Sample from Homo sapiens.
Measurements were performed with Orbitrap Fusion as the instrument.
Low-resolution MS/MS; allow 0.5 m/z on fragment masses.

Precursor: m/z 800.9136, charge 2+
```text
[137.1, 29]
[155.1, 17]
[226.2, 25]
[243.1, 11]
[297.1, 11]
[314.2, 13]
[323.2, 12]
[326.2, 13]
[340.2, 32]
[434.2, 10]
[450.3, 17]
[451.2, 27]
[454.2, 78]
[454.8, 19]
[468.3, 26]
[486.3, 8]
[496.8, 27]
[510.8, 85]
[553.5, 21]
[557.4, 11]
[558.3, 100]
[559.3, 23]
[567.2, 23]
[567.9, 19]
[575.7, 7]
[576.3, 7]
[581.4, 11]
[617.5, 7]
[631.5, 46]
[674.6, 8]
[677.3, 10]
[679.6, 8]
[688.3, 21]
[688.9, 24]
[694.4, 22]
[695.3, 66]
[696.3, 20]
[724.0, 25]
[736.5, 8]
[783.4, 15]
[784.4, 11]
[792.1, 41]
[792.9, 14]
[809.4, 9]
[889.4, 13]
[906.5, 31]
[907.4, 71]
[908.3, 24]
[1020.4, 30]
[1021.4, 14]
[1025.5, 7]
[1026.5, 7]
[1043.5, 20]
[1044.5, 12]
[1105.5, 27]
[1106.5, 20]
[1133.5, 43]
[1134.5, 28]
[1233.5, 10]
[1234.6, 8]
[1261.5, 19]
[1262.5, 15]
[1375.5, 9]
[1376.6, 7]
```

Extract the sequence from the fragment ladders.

Precursor m/z 800.9136, charge 2+, neutral mass 1599.813 Da.

y series from the C-terminal end, starting value H2O + H+ (19.018):
y(n) 155.1: +136.1 = an unread stretch
y(n) 226.2: +71.1 = A
y(n) 340.2: +114.0 = N
y(n) 468.3: +128.1 = K/Q
y(n) 581.4: +113.1 = L/I
y(n) 694.4: +113.0 = L/I
y(n) 809.4: +115.0 = D
y(n) 906.5: +97.1 = P
y(n) 1043.5: +137.0 = H
From the last y ion to the whole peptide (MH+): 557.3 = an unread stretch

The b series is read from the N-terminus and starts from a proton (1.007):
b(n) 314.2: +313.2 = an unread stretch
b(n) 558.3: +244.1 = a gap (could be D + E, or F + P, or L/I + M, or M(+15.99) + P, in either order)
b(n) 695.3: +137.0 = H
b(n) 907.4: +212.1 = a gap (could be D + P, or L/I + V, in either order)
b(n) 1020.4: +113.0 = L/I
b(n) 1133.5: +113.1 = L/I
b(n) 1261.5: +128.0 = K/Q
b(n) 1375.5: +114.0 = N
From the last b ion to the whole peptide (MH+ - H2O): 207.3 = an unread stretch

Together the steps give <gap 313.2><gap 244.1>HPDLL(K/Q)NA<gap 136.1>, with each open stretch written as its mass. I and L are not distinguished.

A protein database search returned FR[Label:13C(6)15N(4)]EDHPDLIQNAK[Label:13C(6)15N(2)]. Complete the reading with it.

FR[Label:13C(6)15N(4)] weighs 313.178, for the gap of 313.2.
ED weighs 244.070, for the gap of 244.1.
K[Label:13C(6)15N(2)] weighs 136.109, for the gap of 136.1.
The peptide's calculated mass is 1599.812 Da.

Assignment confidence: 0.99
Fragment ions: 137.1 y1-H2O | 155.1 y1 | 226.2 y2 | 297.1 b2-NH3 | 314.2 b2 | 323.2 y3-NH3 | 340.2 y3 | 450.3 y4-H2O | 451.2 y4-NH3 | 454.2 y8^2+ or b7^2+ | 468.3 y4 | 510.8 b8^2+ | 558.3 b4 | 559.3 b4 isotope | 581.4 y5 | 631.5 b10^2+ | 677.3 b5-H2O or y6-NH3 | 688.3 b11^2+ | 694.4 y6 | 695.3 b5 | 696.3 b5 isotope | 724.0 b12^2+ | 792.1 precursor-H2O^2+ | 809.4 y7 | 889.4 b7-H2O | 906.5 y8 | 907.4 b7 | 908.3 b7 isotope | 1020.4 b8 | 1021.4 b8 isotope | 1025.5 y9-H2O | 1026.5 y9-NH3 | 1043.5 y9 | 1044.5 y9 isotope | 1105.5 a9 | 1133.5 b9 | 1134.5 b9 isotope | 1261.5 b10 | 1262.5 b10 isotope | 1375.5 b11 | 1376.6 b11 isotope